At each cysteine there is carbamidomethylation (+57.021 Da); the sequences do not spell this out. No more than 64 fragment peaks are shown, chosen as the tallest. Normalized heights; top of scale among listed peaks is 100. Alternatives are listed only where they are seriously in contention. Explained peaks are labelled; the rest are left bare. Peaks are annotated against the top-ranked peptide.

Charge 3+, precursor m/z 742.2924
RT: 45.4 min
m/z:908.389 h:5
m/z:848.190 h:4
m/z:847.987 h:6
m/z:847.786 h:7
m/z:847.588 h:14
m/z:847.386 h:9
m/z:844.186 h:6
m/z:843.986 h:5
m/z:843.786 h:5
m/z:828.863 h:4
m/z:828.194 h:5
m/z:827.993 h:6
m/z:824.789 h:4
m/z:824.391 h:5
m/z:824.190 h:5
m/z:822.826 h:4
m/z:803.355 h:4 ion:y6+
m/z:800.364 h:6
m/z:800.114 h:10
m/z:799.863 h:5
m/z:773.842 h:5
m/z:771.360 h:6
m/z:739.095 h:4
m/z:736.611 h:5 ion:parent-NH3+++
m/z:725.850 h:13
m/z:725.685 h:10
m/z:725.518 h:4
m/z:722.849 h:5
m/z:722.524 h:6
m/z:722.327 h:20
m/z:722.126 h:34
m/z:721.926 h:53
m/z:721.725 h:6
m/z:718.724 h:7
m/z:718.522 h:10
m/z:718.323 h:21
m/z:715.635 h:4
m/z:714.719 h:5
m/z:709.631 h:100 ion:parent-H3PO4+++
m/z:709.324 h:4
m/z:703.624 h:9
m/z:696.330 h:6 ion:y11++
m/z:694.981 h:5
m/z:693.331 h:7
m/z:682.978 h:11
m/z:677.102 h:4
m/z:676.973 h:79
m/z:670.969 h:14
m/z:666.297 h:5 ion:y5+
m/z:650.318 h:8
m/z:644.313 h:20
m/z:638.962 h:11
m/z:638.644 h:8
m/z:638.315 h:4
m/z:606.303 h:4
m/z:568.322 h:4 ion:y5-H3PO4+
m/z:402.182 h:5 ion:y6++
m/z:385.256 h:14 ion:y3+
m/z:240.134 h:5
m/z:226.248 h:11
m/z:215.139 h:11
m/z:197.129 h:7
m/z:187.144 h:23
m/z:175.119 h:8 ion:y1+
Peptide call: GGS[+79.9663]S[+79.9663]DNRPISQYHNS[+79.9663]PLR
Match probability: 30%
Could also be: GGSS[+79.9663]DNRPIS[+79.9663]QYHNS[+79.9663]PLR (15%); GGS[+79.9663]SDNRPIS[+79.9663]QYHNS[+79.9663]PLR (5%)
These differ only in where the modification sits.

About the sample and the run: The sample was obtained from Arabidopsis thaliana. Recorded for this sample: strain: Col-0; genotype: wild type; material: shoot; treatment: abscisic acid (ABA); dose: 50 µM; time: 90 min; extract: phosphopeptide enrichment (HAMMOC). Proteins were subjected to digestion with trypsin. The spectra come from Q Exactive, and fragmentation was by HCD.